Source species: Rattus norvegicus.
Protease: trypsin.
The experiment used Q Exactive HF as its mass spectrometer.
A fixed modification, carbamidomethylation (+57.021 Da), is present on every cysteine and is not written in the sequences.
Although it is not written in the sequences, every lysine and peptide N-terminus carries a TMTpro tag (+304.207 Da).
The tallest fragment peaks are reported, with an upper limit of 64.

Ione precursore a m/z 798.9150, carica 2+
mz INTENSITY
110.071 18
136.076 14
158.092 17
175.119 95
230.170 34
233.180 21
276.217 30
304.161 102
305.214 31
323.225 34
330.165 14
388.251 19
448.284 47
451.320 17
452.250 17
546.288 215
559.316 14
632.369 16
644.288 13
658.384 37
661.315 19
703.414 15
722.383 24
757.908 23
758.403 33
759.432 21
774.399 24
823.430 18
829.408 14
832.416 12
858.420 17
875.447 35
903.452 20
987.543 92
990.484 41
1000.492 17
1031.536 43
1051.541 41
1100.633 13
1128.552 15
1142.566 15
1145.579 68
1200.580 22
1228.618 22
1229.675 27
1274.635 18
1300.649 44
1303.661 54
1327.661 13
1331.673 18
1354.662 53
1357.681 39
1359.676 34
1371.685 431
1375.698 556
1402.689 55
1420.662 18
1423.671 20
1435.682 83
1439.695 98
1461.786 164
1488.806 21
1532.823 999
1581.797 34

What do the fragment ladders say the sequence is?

In neutral form, the 2+ precursor at m/z 798.9150 has a mass of 1595.815 Da.

y series, reading in from the C-terminus, initial value water plus a proton (19.018):
y1 175.119: +156.101 = R
y2 304.161: +129.042 = E
y4 546.288: +242.127 = possibly E + L/I
y5 661.315: +115.027 = D
y6 774.399: +113.084 = L/I
y7 875.447: +101.048 = T
y ion 1031.536: +156.089 = possibly R, or G + V
y ion 1145.579: +114.043 = N
What is left from the last y ion to MH+: 451.24 = M(+15.99) with the terminal +304.21

b series, N-terminal residue first, counted from a proton (1.007):
b1 452.250: +451.243 = M(+15.99) with the terminal +304.21
b ion 722.383: +270.133 = possibly N + R
b ion 823.430: +101.047 = T
b ion 1051.541: +228.111 = possibly D + L/I, or E + V, or M + P

From these steps alone: M[+15.9949]N<gap 156.089>TLD<gap 242.127>ER. Read L as L or I.

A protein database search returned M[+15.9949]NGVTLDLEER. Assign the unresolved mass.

156.089: GV, 156.090 by calculation
242.127: LE, 242.127 by calculation
Calculated mass 1595.815 Da; observed 1595.815 Da.

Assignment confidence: secure, 99%
Identified fragments: {"175.119": "y1", "304.161": "y2", "546.288": "y4", "661.315": "y5", "774.399": "y6", "875.447": "y7", "1031.536": "y9", "1145.579": "y10", "452.250": "b1", "722.383": "b4", "823.430": "b5", "1051.541": "b7", "158.092": "y1-NH3", "644.288": "y5-NH3", "858.420": "y7-NH3", "1128.552": "y10-NH3", "559.316": "b3-CH4SO", "658.384": "b4-CH4SO", "759.432": "b5-CH4SO", "987.543": "b7-CH4SO", "1100.633": "b8-CH4SO", "1229.675": "b9-CH4SO", "305.214": "intact tag"}
Looks chimeric with: QQAAM[+15.9949]GSQGNLSAEVEQATR (3+, m/z 799.40): b3 632.369, y7 832.416, y8 903.452, y9 990.484, y12 1274.635, y13 1402.689